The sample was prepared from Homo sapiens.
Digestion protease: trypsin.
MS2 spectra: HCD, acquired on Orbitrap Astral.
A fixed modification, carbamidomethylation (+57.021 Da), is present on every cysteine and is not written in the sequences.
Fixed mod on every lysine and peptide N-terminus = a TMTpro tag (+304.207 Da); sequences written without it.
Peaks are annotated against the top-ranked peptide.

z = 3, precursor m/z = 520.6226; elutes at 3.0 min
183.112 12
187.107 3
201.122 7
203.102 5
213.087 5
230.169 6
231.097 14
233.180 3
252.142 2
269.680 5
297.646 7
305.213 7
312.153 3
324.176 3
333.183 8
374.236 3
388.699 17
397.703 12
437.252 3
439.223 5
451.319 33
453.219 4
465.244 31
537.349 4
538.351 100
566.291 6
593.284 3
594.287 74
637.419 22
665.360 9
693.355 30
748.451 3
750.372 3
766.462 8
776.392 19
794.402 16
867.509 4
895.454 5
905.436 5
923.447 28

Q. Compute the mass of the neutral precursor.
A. It comes to 1558.846 Da, via (m/z − 1.00728) × 3.

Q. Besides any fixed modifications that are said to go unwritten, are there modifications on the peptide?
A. No modification to report.

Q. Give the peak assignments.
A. 183.112 = int. VT-H2O | 187.107 = int. VS | 201.122 = int. VT | 203.102 = int. TE-CO | 213.087 = int. TE-H2O | 231.097 = int. TE | 269.680 = y2 2+ | 305.213 = tag ion | 437.252 = a1 | 451.319 = y1 | 465.244 = b1 | 538.351 = y2 | 566.291 = a2 | 594.287 = b2 | 637.419 = y3 | 665.360 = a3 | 693.355 = b3 | 748.451 = y4-H2O | 766.462 = y4 | 776.392 = b4-H2O | 794.402 = b4 | 867.509 = y5 | 895.454 = a5 | 905.436 = b5-H2O | 923.447 = b5

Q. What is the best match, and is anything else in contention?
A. CEVTEVSK, confident, 99%

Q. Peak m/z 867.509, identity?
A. mz=867.509; ion=y5; description=the last 5 residues (TEVSK), charge 1+